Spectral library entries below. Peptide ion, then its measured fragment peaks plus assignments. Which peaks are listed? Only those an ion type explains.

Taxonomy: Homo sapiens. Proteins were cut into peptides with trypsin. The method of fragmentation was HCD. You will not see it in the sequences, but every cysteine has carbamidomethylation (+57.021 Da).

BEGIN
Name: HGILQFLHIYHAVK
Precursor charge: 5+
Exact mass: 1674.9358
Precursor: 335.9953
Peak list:
moz:110.072 intensity:65 ion:immonium H, moz:120.081 intensity:34 ion:immonium F, moz:129.103 intensity:20 ion:y1-18, moz:130.087 intensity:21 ion:y1-17, moz:136.076 intensity:14 ion:immonium Y,
moz:143.119 intensity:3 ion:GI-28 internal, moz:147.113 intensity:23 ion:y1, moz:167.093 intensity:12 ion:a2, moz:171.113 intensity:2 ion:GI internal, moz:181.109 intensity:2 ion:HA-28 internal,
moz:195.088 intensity:98 ion:b2, moz:209.104 intensity:7 ion:HA internal, moz:223.157 intensity:13 ion:LH-28 internal, moz:227.643 intensity:6 ion:y4^2, moz:246.182 intensity:10 ion:y2,
moz:251.151 intensity:18 ion:LH internal, moz:273.136 intensity:2 ion:YH-28 internal, moz:280.178 intensity:7 ion:a3, moz:289.833 intensity:2 ion:y7^3, moz:290.162 intensity:76 ion:b3-18,
moz:301.130 intensity:7 ion:YH internal, moz:308.173 intensity:100 ion:b3, moz:317.219 intensity:13 ion:y3, moz:364.235 intensity:3 ion:LHI internal, moz:365.718 intensity:8 ion:y6^2,
moz:372.165 intensity:11 ion:YHA internal, moz:376.551 intensity:7 ion:y9^3, moz:393.260 intensity:2 ion:a4, moz:421.256 intensity:15 ion:b4, moz:434.248 intensity:24 ion:y7^2,
moz:454.278 intensity:12 ion:y4, moz:471.237 intensity:3 ion:YHAV internal, moz:485.253 intensity:6 ion:IYHA internal, moz:490.788 intensity:8 ion:y8^2, moz:551.277 intensity:3 ion:HIYH internal,
moz:617.342 intensity:19 ion:y5, moz:619.840 intensity:3 ion:y10-17^2, moz:730.432 intensity:13 ion:y6, moz:838.481 intensity:5 ion:precursor^2
END
Confidence: 99%

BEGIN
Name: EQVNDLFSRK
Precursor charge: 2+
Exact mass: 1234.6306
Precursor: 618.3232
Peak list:
moz:101.071 intensity:22 ion:immonium Q, moz:102.056 intensity:30 ion:a1, moz:120.081 intensity:53 ion:immonium F, moz:129.102 intensity:100 ion:y1-18, moz:130.087 intensity:22 ion:y1-17,
moz:147.113 intensity:31 ion:y1, moz:240.098 intensity:72 ion:b2-18, moz:241.081 intensity:14 ion:b2-17, moz:258.109 intensity:54 ion:b2, moz:303.213 intensity:5 ion:y2,
moz:329.145 intensity:5 ion:VND internal, moz:339.163 intensity:16 ion:b3-18, moz:390.244 intensity:12 ion:y3, moz:431.234 intensity:12 ion:y7-18^2, moz:537.314 intensity:26 ion:y4,
moz:568.239 intensity:6 ion:b5-18, moz:609.317 intensity:4 ion:precursor-18^2, moz:650.398 intensity:24 ion:y5, moz:765.425 intensity:27 ion:y6, moz:862.437 intensity:8 ion:y7-17,
moz:879.470 intensity:49 ion:y7, moz:978.540 intensity:35 ion:y8
END
Confidence: 99%

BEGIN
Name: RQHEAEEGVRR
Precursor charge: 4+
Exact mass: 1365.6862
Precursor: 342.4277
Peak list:
moz:101.071 intensity:8 ion:immonium Q, moz:102.055 intensity:58 ion:immonium E, moz:110.071 intensity:100 ion:immonium H, moz:112.087 intensity:17 ion:immonium R-17, moz:129.102 intensity:10 ion:GV-28 internal,
moz:157.097 intensity:2 ion:GV internal, moz:157.108 intensity:9 ion:y1-18, moz:173.091 intensity:13 ion:EA-28 internal, moz:175.119 intensity:20 ion:y1, moz:183.076 intensity:8 ion:EA-18 internal,
moz:201.086 intensity:14 ion:EA internal, moz:202.611 intensity:7 ion:b3-18^2, moz:203.102 intensity:7 ion:b3-17^2, moz:211.616 intensity:17 ion:b3^2, moz:235.644 intensity:5 ion:y4-17^2,
moz:244.158 intensity:28 ion:y4^2, moz:257.171 intensity:13 ion:a2, moz:276.137 intensity:21 ion:b4^2, moz:285.166 intensity:30 ion:b2, moz:308.679 intensity:23 ion:y5^2,
moz:311.654 intensity:7 ion:b5^2, moz:314.194 intensity:10 ion:y2-17, moz:337.926 intensity:9 ion:precursor-18^4, moz:338.172 intensity:11 ion:precursor-17^4, moz:361.515 intensity:7 ion:y9^3,
moz:364.195 intensity:7 ion:y6-18^2, moz:373.200 intensity:16 ion:y6^2, moz:376.176 intensity:4 ion:b6^2, moz:394.229 intensity:12 ion:a3, moz:398.197 intensity:4 ion:b10^3,
moz:398.530 intensity:5 ion:b10^3 iso1, moz:405.195 intensity:4 ion:b3-17, moz:408.718 intensity:65 ion:y7^2, moz:422.225 intensity:37 ion:b3, moz:440.698 intensity:2 ion:b7^2,
moz:464.234 intensity:15 ion:y8-18^2, moz:470.280 intensity:13 ion:y4-17, moz:473.239 intensity:50 ion:y8^2, moz:599.323 intensity:12 ion:y5-17, moz:728.361 intensity:5 ion:y6-17
END
Confidence: 99%

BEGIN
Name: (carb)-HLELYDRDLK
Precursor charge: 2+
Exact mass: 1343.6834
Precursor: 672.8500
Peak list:
moz:110.072 intensity:100 ion:immonium H, moz:129.102 intensity:68 ion:y1-18, moz:130.086 intensity:25 ion:y1-17, moz:136.076 intensity:19 ion:immonium Y, moz:147.113 intensity:56 ion:y1,
moz:153.077 intensity:44 ion:a1, moz:181.072 intensity:68 ion:b1, moz:201.124 intensity:8 ion:DL-28 internal, moz:215.140 intensity:7 ion:LE-28 internal, moz:229.119 intensity:13 ion:DL internal,
moz:243.135 intensity:7 ion:LE internal, moz:260.197 intensity:42 ion:y2, moz:279.098 intensity:7 ion:YD internal, moz:294.156 intensity:23 ion:b2, moz:423.198 intensity:22 ion:b3,
moz:531.329 intensity:29 ion:y4, moz:646.347 intensity:8 ion:y5, moz:664.340 intensity:4 ion:precursor-17^2, moz:809.415 intensity:39 ion:y6, moz:922.504 intensity:49 ion:y7,
moz:1051.545 intensity:69 ion:y8, moz:1068.481 intensity:19 ion:b8-17, moz:1164.627 intensity:57 ion:y9
END
Confidence: 99%